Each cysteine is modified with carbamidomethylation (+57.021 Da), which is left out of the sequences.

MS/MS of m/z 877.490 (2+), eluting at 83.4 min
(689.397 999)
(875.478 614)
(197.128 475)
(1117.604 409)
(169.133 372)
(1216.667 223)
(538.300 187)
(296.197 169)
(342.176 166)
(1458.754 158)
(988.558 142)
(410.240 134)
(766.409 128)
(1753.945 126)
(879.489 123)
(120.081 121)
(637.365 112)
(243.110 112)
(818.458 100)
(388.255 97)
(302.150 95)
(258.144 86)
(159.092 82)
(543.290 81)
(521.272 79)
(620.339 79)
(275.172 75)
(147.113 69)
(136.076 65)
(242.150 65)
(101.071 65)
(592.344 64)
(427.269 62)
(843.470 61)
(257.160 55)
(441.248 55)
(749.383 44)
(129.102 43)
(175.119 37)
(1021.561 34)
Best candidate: PVVNQVEIWPGFLQK
Conf.: very high, 99%
PTMs: none | Elemental formula: C84H128N20O21 | Calculated mass: 1752.9563 Da | Cleavages seen: 12 of 14 | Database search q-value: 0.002 | Protein match: Aldo-keto reductase on Y, isoform D (ARY, D2A6K3) | Protein positions: 215-229 | Species: Drosophila melanogaster
Fragment assignments:
y1	147.113
y2	275.172
y3	388.255
y5	592.344
y6	689.397
y7	875.478
y8	988.558
y9	1117.604
y10	1216.667
b2	197.128
b3	296.197
b4	410.240
b5	538.300
b6	637.365
b7	766.409
b8	879.489
y1-H2O	129.102
y2-H2O	257.160
y2-NH3	258.144
b5-NH3	521.272
b6-NH3	620.339
b7-NH3	749.383
a2	169.133
internal LQ	242.150
internal NQ	243.110
internal PGF	302.150
internal VNQ	342.176
internal VVNQ	441.248
internal PGFLQ	543.290
imm Q	101.071
imm F	120.081
imm W	159.092

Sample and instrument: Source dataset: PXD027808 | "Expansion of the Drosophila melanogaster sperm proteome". Material from Drosophila melanogaster was analysed. enzyme=trypsin. What were the spectra measured on? Q Exactive.